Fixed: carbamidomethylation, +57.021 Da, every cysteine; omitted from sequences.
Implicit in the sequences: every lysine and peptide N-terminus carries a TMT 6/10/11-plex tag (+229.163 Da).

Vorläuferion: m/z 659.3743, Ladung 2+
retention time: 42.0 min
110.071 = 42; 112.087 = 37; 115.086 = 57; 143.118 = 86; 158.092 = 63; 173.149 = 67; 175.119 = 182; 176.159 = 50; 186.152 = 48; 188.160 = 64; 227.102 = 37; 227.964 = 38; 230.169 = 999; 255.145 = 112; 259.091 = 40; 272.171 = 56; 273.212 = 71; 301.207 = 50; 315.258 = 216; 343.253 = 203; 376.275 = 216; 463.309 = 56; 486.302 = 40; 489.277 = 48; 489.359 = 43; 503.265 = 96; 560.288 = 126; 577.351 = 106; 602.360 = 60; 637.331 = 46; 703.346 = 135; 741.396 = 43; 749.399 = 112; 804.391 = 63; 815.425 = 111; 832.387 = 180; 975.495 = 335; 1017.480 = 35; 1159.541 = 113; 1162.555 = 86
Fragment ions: y1 at 376.275 | y2 at 463.309 | y3 at 577.351 | y5 at 749.399 | y7 at 975.495 | b1 at 343.253 | b5 at 741.396 | a1 at 315.258 | whole tag at 230.169
Matches:
  LPEGDNSK [99%]
Precursor error: -0.1 ppm; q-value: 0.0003; Protein match: Bent, isoform F (bt, D1YSG0); Location: 7359-7366; Protein's organism: Drosophila melanogaster

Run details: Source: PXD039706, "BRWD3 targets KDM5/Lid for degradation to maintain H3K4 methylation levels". The sample was sourced from Drosophila melanogaster. Sample details: material: embryos; time: 18-24 h after egg laying; extract: anti-HA immunoprecipitation; mixed conditions: BRWD3-HA IP and Oregon-R control IP, 3 replicates each. Protease: trypsin. Instrument: Orbitrap Fusion (fragmentation by HCD).